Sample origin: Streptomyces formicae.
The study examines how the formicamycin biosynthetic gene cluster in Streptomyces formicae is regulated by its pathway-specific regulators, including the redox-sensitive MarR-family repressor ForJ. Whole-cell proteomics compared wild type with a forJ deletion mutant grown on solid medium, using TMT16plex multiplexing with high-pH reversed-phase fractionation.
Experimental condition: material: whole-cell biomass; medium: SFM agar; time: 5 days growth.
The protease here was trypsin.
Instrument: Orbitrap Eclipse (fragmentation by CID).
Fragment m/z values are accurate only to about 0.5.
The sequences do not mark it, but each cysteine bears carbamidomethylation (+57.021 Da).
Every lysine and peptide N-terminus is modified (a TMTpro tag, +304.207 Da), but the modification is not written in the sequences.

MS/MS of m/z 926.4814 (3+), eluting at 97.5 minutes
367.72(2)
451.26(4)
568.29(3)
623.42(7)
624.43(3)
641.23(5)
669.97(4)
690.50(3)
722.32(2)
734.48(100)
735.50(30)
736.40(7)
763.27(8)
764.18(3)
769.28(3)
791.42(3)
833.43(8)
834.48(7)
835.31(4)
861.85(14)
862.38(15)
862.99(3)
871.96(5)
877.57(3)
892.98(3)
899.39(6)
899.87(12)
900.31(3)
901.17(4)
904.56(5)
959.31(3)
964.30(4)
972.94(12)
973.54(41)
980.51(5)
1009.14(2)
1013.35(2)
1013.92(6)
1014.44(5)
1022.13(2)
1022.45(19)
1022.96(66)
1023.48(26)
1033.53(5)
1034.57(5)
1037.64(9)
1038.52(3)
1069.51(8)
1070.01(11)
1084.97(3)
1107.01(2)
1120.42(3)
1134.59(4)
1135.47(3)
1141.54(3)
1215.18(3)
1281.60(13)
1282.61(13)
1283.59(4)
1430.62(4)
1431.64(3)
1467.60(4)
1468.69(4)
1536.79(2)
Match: GDISNLETFGESWGFVPADK
Assignment confidence: high, 99%
Modified residues: only the fixed ones
Formula: C114[13C]14H191N25[15N]4O39
Monoisotopic mass: 2776.4205 Da
Precursor mass error: +0.7 ppm
Source protein: Alpha-amylase (KY5_2222, A0A291Q620)
Protein's organism: Streptomyces formicae
Precursor neutral mass: 2776.422 Da
Order not fixed by the main ion series: G1-N5, S12-W13, P17-D19
Interpreted peaks: 451.26 y(1) +K, 367.72 y(4)^2 +PAD, 833.43 y(5) +V, 980.51 y(6) +F, 1037.64 y(7) +G, 791.42 b(5), 904.56 b(6) +L, 1033.53 b(7) +E, 1134.59 b(8) +T, 1281.60 b(9) +F, 669.97 b(10)^2 +G, 1467.60 b(11) +E, 899.87 b(14)^2 +SWG, 972.94 b(15)^2 +F, 1022.96 b(16)^2 +V, 861.85 b(13)-H2O^2, 734.48 y(4) or b(11)^2, 1038.52 y(7) M+1, 1135.47 b(8) M+1, 1468.69 b(11) M+1